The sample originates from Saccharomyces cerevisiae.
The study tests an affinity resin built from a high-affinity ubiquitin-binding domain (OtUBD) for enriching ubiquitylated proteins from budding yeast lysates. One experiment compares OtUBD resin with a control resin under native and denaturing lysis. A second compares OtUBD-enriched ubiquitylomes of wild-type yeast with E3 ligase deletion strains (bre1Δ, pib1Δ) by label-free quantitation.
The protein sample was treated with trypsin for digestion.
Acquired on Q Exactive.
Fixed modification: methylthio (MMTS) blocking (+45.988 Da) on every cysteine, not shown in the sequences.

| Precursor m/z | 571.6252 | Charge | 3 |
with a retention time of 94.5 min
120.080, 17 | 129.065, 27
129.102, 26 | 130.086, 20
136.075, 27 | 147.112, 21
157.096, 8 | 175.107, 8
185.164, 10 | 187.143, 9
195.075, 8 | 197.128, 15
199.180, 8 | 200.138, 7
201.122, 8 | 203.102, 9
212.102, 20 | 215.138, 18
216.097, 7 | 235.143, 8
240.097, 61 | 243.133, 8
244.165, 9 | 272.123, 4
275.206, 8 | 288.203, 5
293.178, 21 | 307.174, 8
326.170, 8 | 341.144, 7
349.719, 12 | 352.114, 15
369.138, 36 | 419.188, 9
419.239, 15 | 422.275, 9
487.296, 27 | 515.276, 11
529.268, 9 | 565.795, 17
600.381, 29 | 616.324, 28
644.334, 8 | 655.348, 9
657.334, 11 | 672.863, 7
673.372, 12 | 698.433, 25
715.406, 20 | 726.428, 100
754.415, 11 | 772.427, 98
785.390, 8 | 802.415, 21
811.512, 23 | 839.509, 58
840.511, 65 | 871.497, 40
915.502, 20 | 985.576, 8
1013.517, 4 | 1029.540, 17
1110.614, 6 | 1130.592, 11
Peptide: [Gln->pyro-Glu]-QQEITTNLENHFKK (99%)
Chemical formula: C75H117N21O25
Calculated mass: 1711.8529 Da
Precursor mass error: +0.5 ppm
Share of listed intensity explained: 32%
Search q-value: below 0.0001
Protein match: Proteasome subunit alpha type-1 (SCL1, P21243)
Protein positions: 175-188
Precursor neutral mass: 1711.854 Da
Order taken from the database: Q1-Q2, N10-H11
Labelled peaks: {"120.080": "immonium F", "129.102": "y(1)-H2O", "130.086": "y(1)-NH3", "147.112": "y(1)", "212.102": "a(2)", "240.097": "b(2)", "275.206": "y(2)", "341.144": "a(3)", "352.114": "b(3)-NH3", "369.138": "b(3)", "422.275": "y(3)", "515.276": "y(8)^2", "565.795": "y(9)^2", "616.324": "y(10)^2", "672.863": "y(11)^2", "673.372": "y(5)", "785.390": "y(6)-NH3", "802.415": "y(6)", "915.502": "y(7)", "1029.540": "y(8)", "1130.592": "y(9)"}